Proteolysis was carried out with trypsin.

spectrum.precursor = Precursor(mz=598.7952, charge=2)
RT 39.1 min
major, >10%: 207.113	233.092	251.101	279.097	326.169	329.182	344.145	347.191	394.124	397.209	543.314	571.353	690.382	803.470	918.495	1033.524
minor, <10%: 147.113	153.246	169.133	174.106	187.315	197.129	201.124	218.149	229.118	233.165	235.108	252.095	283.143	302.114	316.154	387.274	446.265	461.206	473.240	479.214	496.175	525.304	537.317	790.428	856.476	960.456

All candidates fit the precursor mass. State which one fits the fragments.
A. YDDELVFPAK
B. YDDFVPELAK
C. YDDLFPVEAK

C, namely YDDLFPVEAK.

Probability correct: 99%
Explained peaks:
- 147.113: y1
- 169.133: internal-PV-CO
- 197.129: internal-PV
- 201.124: y2-NH3
- 218.149: y2
- 229.118: internal-DL
- 251.101: a2
- 279.097: b2
- 326.169: internal-PVE
- 329.182: y3-H2O
- 344.145: internal-DDL
- 347.191: y3
- 394.124: b3
- 397.209: internal-PVEA
- 446.265: y4
- 473.240: internal-DLFP
- 525.304: y5-H2O
- 543.314: y5
- 690.382: y6
- 803.470: y7
- 918.495: y8
- 1033.524: y9